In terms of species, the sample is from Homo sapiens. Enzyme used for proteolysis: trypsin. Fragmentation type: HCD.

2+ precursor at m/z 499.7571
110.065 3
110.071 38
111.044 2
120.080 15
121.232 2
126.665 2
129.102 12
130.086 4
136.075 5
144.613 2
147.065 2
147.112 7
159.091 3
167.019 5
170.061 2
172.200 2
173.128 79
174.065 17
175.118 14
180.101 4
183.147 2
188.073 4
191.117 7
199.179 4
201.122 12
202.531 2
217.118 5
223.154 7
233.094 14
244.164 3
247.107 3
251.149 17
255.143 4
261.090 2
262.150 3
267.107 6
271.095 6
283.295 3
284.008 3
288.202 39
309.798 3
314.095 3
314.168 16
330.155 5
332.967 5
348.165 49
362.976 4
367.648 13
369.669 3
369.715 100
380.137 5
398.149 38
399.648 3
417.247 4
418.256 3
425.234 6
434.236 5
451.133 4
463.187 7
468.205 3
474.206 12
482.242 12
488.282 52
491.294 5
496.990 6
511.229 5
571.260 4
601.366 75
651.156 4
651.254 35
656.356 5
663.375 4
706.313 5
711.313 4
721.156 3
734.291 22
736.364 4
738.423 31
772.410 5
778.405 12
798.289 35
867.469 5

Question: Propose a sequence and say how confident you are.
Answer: MEHLAQ[Deamidated]LR
P(correct): 0.99

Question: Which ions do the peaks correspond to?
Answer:
110.071  Imm-H
175.118  y1
223.154  int. HL-CO
233.094  a2
251.149  int. HL
261.090  b2
267.107  int. EH
288.202  y2
314.168  int. LAQ[Deamidated]
369.715  y6^2+
380.137  b3-H2O
398.149  b3
417.247  y3
425.234  y7-H2O^2+
434.236  y7^2+
488.282  y4
511.229  b4
601.366  y5
711.313  b6
738.423  y6
867.469  y7

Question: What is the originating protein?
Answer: Ribosomal RNA-processing protein 7 homolog A (RRP7A, Q9Y3A4), residues 251 to 258; number of other genes with the same peptide: 1.

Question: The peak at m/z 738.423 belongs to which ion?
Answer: Identity of m/z 738.423: y6 - the last 6 residues (HLAQLR), charge 1+.

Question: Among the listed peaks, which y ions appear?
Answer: y1, y2, y3, y4, y5, y6 and y7.

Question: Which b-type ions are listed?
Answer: b2, b3, b4 and b6.